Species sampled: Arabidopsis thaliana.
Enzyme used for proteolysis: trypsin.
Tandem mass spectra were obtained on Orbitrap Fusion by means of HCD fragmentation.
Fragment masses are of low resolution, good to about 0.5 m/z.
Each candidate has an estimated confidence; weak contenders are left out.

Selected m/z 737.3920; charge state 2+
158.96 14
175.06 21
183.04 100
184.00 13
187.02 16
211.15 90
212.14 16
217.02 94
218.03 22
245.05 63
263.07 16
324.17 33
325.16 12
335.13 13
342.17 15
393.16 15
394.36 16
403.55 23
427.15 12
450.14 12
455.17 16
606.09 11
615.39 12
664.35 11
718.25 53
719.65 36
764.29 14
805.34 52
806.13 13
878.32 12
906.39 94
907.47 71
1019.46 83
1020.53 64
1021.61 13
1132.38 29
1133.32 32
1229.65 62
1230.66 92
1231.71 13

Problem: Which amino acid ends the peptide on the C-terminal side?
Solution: Arginine (R)

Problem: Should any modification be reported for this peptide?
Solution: Negative.

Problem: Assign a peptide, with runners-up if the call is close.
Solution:
- PFPLLTSPVEMSR (prob. 0.99)

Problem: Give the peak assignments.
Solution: y1 (175.06), a2 (217.02), b2 (245.05), b3-18 (324.17), b3 (342.17), y3 (393.16), y7-18(2+) (394.36), a4 (427.15), b4 (455.17), y11(2+) (615.39), y6 (718.25), y7 (805.34), y8 (906.39), y9 (1019.46), y9 13C (1020.53), y11 (1229.65)

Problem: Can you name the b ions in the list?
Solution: b2, b3 and b4.